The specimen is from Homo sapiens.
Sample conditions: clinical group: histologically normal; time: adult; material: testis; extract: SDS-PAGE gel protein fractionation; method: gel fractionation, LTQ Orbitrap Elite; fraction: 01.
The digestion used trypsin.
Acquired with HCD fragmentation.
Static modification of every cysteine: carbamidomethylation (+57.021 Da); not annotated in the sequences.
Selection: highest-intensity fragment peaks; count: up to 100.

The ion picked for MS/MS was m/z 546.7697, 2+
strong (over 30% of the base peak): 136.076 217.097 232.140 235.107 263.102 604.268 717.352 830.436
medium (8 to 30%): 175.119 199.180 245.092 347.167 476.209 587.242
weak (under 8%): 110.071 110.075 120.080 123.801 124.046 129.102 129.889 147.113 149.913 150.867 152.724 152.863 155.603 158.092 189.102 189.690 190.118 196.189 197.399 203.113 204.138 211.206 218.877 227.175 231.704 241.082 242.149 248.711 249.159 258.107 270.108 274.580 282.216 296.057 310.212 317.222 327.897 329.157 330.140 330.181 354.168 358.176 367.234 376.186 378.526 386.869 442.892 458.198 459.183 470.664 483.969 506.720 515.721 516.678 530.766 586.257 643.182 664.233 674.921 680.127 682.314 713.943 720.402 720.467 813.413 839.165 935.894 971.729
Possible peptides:
1. [+42.0106]-GYILQEDGR	0.99
Elemental formula: C47H73N13O17
Matched intensity: 78%
Cleavages seen: 7 of 8
From protein: Fibrillin-1 (FBN1, P35555)
Neutral mass: 1091.525 Da
Residues the ladder does not order: G1-Y2
Identified fragments:
ion	m/z
Imm-Y	136.076
y1-NH3	158.092
y1	175.119
internal IL-CO	199.180
internal IL	227.175
y2	232.140
a2	235.107
internal LQ	242.149
b2-H2O	245.092
internal QE	258.107
b2	263.102
y3-H2O	329.157
y3-NH3	330.140
y3	347.167
b3-H2O	358.176
b3	376.186
y4-H2O	458.198
y4-NH3	459.183
y4	476.209
y5-H2O	586.257
y5-NH3	587.242
y5	604.268
y6	717.352
y7-NH3	813.413
y7	830.436